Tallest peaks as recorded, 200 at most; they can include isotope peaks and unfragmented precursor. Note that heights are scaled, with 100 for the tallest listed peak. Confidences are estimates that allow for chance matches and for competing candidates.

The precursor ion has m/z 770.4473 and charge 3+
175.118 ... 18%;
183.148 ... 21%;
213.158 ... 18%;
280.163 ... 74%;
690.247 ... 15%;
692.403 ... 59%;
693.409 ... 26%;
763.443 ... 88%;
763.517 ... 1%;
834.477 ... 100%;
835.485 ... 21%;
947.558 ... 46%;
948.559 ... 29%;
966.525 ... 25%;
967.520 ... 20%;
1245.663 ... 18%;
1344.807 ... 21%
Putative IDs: {"IVNSVEGGPLPLSVLAAYAAIVR": "fairly high"}
Mods: none; Calculated mass: 2308.3155 Da; Precursor error: +2.0 ppm; Matched intensity: 78%; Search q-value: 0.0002; Residues whose order the peaks leave open: I1-V2, N3-L10, P11-V14, Y18-V22
Fragment ions: 175.118 y1, 213.158 b2, 692.403 y6, 693.409 y6 13C, 763.443 y7, 834.477 y8, 835.485 y8 13C, 947.558 y9, 948.559 y9 13C, 966.525 b10, 967.520 b10 13C, 1245.663 b13-18

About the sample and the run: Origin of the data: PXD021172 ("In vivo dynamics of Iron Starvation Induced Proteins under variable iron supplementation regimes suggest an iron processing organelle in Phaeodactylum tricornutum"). Sample from Phaeodactylum tricornutum. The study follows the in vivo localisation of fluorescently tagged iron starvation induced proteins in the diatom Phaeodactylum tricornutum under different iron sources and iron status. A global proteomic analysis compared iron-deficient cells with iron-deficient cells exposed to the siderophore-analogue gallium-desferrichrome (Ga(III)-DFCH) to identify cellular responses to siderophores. The enzyme used for digestion was trypsin. Which instrument? Q Exactive Plus.